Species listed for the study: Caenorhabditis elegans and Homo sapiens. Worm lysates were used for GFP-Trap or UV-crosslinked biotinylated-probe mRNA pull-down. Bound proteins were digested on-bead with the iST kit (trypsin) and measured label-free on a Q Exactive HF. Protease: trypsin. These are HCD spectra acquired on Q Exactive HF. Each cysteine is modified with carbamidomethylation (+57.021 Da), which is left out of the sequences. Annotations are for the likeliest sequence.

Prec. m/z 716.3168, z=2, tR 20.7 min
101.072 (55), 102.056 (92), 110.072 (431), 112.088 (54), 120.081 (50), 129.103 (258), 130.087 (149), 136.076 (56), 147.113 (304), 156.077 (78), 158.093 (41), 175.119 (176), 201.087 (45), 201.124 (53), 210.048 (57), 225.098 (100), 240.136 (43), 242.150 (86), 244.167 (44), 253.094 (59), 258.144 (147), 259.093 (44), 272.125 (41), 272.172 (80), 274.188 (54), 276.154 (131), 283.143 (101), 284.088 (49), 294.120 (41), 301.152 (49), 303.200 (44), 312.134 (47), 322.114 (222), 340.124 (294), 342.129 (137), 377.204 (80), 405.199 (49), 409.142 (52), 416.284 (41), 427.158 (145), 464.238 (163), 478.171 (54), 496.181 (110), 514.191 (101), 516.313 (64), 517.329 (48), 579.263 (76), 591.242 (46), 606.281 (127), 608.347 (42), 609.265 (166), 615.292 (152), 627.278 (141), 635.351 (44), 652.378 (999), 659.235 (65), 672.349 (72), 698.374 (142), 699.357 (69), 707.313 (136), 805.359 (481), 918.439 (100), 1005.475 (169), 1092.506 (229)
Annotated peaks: 147.113 -> y1 +K, 276.154 -> y2 +E, 377.204 -> y3 +T, 464.238 -> y4 +S, 579.263 -> y5 +D, 805.359 -> y7 +PE, 918.439 -> y8 +L, 1005.475 -> y9 +S, 1092.506 -> y10 +S, 615.292 -> y11^2 +H, 340.124 -> b3 +SDH, 427.158 -> b4 +S, 514.191 -> b5 +S, 627.278 -> b6 +L, 129.103 -> y1-H2O, 130.087 -> y1-NH3, 258.144 -> y2-H2O, 606.281 -> y11-H2O^2, 322.114 -> b3-H2O, 409.142 -> b4-H2O, 496.181 -> b5-H2O, 609.265 -> b6-H2O, 312.134 -> a3, 707.313 -> p-H2O^2, 201.124 -> internal-SL, 225.098 -> internal-HS, 253.094 -> internal-DH, 342.129 -> internal-PED, 102.056 -> imm E, 110.072 -> imm H
Interpretation: SDHSSLPEDSTEK
Probability: 99%
Molecular formula: C57H90N16O27
Theoretical neutral mass: 1430.6161 Da
Precursor mass error: +2.0 ppm
Intensity explained: 62%
Bond coverage: 10 of 12
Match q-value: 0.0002
Species: Caenorhabditis elegans
Residues whose order the peaks leave open: S1-D2, P7-E8